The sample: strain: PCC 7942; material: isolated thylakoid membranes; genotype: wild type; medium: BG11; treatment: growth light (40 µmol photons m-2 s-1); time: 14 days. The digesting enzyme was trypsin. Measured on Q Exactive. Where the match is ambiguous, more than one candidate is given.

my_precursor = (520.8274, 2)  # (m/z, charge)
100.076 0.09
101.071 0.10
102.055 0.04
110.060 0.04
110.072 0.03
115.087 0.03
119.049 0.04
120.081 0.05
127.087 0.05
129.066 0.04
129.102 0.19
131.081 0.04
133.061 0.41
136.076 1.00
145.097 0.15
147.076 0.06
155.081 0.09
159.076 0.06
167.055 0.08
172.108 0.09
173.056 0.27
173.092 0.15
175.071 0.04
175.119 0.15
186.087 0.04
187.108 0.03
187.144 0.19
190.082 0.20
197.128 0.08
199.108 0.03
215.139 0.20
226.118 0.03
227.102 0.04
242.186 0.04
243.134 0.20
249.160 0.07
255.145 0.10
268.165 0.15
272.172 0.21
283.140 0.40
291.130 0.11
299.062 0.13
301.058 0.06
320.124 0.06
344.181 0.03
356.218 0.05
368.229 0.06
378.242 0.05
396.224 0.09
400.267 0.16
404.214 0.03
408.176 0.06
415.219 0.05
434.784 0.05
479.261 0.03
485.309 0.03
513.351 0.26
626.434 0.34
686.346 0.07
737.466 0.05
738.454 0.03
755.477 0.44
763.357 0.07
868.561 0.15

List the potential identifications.
#1 ATIELLKPR - 99%

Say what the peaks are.
102.055 is Imm-E, 145.097 is a2, 155.081 is b2-H2O, 173.092 is b2, 175.119 is y1, 255.145 is y2-NH3, 268.165 is b3-H2O, 272.172 is y2, 344.181 is int(TIE), 356.218 is int(IEL), 378.242 is y6++, 400.267 is y3, 415.219 is b4, 434.784 is y7++, 485.309 is y8++, 513.351 is y4, 626.434 is y5, 737.466 is y6-H2O, 738.454 is y6-NH3, 755.477 is y6, 868.561 is y7